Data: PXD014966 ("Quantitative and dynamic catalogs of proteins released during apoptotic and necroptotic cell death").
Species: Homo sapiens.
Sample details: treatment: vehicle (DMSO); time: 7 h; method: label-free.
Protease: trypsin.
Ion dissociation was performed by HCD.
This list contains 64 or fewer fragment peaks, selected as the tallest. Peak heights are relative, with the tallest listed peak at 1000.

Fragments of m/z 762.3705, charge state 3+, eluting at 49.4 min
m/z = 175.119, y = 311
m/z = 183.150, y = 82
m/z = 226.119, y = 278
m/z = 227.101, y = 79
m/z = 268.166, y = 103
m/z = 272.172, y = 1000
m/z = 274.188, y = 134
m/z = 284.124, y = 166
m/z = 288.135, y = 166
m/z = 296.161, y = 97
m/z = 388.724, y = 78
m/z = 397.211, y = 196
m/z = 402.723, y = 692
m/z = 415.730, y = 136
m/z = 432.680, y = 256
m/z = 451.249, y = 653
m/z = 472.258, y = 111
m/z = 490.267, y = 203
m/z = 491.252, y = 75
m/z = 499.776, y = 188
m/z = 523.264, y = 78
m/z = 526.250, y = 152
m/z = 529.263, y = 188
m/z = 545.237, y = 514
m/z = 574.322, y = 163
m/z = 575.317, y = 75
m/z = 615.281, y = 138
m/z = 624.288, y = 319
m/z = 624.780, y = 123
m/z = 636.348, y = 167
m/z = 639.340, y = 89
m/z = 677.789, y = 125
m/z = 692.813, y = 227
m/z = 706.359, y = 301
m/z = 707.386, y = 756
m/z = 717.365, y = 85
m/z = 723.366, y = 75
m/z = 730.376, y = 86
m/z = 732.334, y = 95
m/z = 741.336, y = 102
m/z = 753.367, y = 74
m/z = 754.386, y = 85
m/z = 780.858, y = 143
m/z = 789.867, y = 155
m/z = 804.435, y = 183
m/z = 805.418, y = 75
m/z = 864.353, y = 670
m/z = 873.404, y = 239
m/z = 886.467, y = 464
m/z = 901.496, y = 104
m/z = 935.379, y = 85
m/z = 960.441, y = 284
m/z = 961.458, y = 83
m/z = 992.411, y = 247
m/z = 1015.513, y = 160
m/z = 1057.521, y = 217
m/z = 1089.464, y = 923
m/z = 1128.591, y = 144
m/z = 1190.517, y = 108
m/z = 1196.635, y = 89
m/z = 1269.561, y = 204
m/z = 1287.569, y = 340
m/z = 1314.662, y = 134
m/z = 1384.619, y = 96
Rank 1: SGLQHLAPPPPTPGAPC(+57.02)SESER [secure, 99%]
PTMs: carbamidomethylation on C17
Formula: C97H153N29O33S
Precursor error: -0.4 ppm
Intensity explained: 56%
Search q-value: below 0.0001
Protein's organism: Homo sapiens
Residues the ladder does not order: S1-H5, G14-A15, P16-E21
Ions assigned: 175.119 [y1] | 226.119 [int(PGA)] | 296.161 [int(PPT)] | 402.723 [b8^2] | 432.680 [y7^2] | 451.249 [b9^2] | 490.267 [int(PPPPT)] | 499.776 [b10^2] | 523.264 [b5] | 545.237 [y10^2] | 636.348 [b6] | 692.813 [y13^2] | 707.386 [b7] | 732.334 [y14-H2O^2] | 741.336 [y14^2] | 780.858 [y15-H2O^2] | 789.867 [y15^2] | 804.435 [b8] | 864.353 [y7] | 901.496 [b9] | 992.411 [y9] | 1089.464 [y10] | 1190.517 [y11] | 1196.635 [b12] | 1269.561 [y12-H2O] | 1287.569 [y12] | 1384.619 [y13]